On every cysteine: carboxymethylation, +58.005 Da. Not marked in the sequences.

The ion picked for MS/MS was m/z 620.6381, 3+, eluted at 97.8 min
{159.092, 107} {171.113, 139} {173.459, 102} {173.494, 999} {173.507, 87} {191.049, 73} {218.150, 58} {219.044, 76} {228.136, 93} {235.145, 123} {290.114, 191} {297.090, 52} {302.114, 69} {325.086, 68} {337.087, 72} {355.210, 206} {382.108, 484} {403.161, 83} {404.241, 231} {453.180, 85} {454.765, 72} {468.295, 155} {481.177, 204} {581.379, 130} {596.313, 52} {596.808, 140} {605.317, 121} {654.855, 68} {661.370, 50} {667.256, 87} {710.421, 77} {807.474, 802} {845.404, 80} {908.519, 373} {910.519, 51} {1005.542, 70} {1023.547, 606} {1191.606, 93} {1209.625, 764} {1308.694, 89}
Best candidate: GIGCYVWDTPEILHAK
Confidence: 0.99
Modifications: only the fixed ones
Molecular formula: C85H126N20O25S
Theoretical neutral mass: 1858.8924 Da
Mass error: +0.1 ppm
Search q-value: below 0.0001
Observed mass: 1858.892 Da
Peak annotations: 807.474 = y7; 1209.625 = y10; 1023.547 = y9; 382.108 = internal GCY; 908.519 = y8; 404.241 = y7^2; 355.210 = y3; 481.177 = internal GCYV; 468.295 = y4; 596.808 = y10-NH3^2; 171.113 = b2; 581.379 = y5; 605.317 = y10^2; 159.092 = imm(W); 1191.606 = y10-H2O; 228.136 = b3; 1308.694 = y11; 403.161 = internal WDT; 845.404 = y14^2; 710.421 = y6; 219.044 = internal GC; 191.049 = internal GC-CO; 454.765 = y8^2; 1005.542 = y9-H2O; 302.114 = internal WD; 325.086 = internal CY; 654.855 = y11^2; 218.150 = y2; 596.313 = y10-H2O^2; 297.090 = internal CY-CO; 661.370 = internal PEILHA

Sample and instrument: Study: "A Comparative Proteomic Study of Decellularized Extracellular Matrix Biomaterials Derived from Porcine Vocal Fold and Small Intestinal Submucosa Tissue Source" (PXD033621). The sample comes from Sus scrofa. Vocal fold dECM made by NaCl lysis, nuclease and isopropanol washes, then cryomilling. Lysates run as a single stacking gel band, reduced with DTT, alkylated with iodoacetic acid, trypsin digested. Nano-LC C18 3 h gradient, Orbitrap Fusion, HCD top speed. Recorded for this sample: material: vocal fold; treatment: native (not decellularized). The digesting enzyme was trypsin. The peptides were measured on Orbitrap Fusion.